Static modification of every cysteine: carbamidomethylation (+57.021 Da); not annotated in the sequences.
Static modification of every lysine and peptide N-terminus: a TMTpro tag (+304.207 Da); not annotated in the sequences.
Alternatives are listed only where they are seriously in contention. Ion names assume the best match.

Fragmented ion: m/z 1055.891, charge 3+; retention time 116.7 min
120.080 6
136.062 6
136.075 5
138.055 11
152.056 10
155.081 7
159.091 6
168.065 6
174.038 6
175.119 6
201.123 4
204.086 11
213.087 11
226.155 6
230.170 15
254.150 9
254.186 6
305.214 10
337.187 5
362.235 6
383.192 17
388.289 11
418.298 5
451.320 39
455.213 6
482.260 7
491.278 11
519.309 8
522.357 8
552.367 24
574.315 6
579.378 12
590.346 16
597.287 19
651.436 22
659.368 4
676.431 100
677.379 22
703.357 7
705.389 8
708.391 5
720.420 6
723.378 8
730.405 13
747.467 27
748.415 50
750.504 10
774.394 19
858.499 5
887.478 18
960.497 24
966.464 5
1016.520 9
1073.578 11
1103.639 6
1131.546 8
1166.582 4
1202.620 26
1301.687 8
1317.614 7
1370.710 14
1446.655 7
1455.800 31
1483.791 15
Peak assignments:
- 451.32: y1
- 522.36: y2
- 579.38: y3
- 676.43: y4
- 747.47: y5
- 1103.64: y8
- 362.24: b1
- 491.28: b2
- 590.35: b3
- 677.38: b4
- 748.42: b5
- 960.50: b7
- 1073.58: b8
- 1202.62: b9
- 1301.69: b10
- 858.50: y6-NH3
- 659.37: b4-H2O
- 730.41: b5-H2O
- 1370.71: b11-H3PO4
- 1483.79: b12-H3PO4
- 720.42: a5
- 155.08: int PG
- 213.09: int PD
- 254.15: int PGV
- 383.19: int PGVE
- 455.21: int PDLE
- 482.26: int PGVEV
- 597.29: int PGVEVD
- 305.21: cleaved tag
Rank 1: GEVSAPDLEVS[Phospho]LPGVEVDIQAPGAK
Estimated probability: 0.99
PTMs: phosphorylation on S11; Formula: C124[13C]14H228N29[15N]4O48P; Calculated monoisotopic mass: 3164.6503 Da; Explained intensity: 61%; Bond coverage: 15 of 24; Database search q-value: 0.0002; Order not fixed by the main ion series: P6-D7, S11-V17, D18-Q20

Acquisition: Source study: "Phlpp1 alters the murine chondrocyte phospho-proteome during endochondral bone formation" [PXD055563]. Taxon: Mus musculus. The sample: material: chondrocytes; extract: phosphopeptide enriched (Fe-NTA); fraction: 06. Protein digestion was performed with trypsin. The measurements were made on Orbitrap Fusion Lumos.